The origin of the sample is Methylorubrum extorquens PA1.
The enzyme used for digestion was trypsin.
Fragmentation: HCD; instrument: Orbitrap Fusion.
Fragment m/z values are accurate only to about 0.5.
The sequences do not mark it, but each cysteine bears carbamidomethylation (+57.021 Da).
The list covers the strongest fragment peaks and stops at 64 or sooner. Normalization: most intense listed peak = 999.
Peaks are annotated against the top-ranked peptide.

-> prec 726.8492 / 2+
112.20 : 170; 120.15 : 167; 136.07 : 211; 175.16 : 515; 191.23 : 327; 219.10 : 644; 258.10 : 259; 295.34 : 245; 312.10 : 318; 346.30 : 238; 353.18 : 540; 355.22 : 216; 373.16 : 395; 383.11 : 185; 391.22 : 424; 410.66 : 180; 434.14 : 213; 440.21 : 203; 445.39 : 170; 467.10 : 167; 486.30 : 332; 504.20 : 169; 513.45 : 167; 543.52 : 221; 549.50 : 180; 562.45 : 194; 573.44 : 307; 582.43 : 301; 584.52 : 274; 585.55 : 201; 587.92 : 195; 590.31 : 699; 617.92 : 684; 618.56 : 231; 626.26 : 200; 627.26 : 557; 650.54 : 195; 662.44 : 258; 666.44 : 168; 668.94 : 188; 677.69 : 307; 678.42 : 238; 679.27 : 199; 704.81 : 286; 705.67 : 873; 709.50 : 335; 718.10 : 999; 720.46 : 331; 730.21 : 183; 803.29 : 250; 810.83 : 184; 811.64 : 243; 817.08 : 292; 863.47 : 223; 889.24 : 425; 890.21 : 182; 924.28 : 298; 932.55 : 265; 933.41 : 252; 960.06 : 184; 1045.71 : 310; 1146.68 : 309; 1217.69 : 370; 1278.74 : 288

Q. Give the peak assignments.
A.
m/z 120.15: imm(F)
m/z 175.16: y1
m/z 191.23: a2
m/z 219.10: b2
m/z 373.16: b4-H2O
m/z 391.22: b4
m/z 410.66: y6^2
m/z 486.30: b5-H2O
m/z 504.20: b5
m/z 582.43: y9^2
m/z 590.31: y4
m/z 617.92: y10^2
m/z 718.10: precursor-H2O^2
m/z 863.47: b8
m/z 1278.74: b11

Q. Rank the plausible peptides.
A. AFATIEDDQMRR, 0.99

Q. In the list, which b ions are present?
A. b2, b4, b5, b8 and b11.

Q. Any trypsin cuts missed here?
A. The enzyme failed to cut after R11, giving a count of 1.

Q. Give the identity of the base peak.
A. The identity of the m/z 718.10 peak is precursor-H2O^2: the whole peptide after loss of water.

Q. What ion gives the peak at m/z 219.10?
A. m/z 219.10 = b2; the first 2 residues (AF), charge 1+.